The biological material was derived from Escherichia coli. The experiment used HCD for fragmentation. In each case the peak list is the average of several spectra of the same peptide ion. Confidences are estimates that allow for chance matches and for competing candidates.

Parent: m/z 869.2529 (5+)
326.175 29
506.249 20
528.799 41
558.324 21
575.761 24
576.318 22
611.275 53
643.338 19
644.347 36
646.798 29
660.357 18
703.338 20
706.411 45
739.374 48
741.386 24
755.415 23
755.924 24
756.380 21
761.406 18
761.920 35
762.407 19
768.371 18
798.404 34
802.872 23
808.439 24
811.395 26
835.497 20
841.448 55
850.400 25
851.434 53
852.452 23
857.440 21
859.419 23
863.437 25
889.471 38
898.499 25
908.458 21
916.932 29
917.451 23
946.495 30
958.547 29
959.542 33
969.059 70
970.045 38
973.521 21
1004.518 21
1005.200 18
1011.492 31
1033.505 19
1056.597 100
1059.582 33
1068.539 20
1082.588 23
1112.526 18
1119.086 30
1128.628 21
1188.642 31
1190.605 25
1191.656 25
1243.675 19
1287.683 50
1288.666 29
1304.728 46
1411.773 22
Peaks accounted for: {"558.32": "y5", "969.06": "y17²⁺", "1191.66": "y21²⁺", "1304.73": "y23²⁺ +PE", "850.40": "b7", "575.76": "b10²⁺ +NAN(+0.98)", "611.28": "b11²⁺ +A", "646.80": "b12²⁺ +A", "703.34": "b13²⁺ +L", "811.40": "b15²⁺ +ES", "802.87": "b15-NH3²⁺", "859.42": "b16-NH3²⁺", "326.18": "internal PVE"}
Ranked matches:
* HHQAYVNNAN(+0.98)AALESLPEFANLPVEELITKLDQLPADKK (possible)
* HHQAYVNN(+0.98)ANAALESLPEFANLPVEELITKLDQLPADKK (possible)
* HHQAYVN(+0.98)NANAALESLPEFANLPVEELITKLDQLPADKK (unlikely)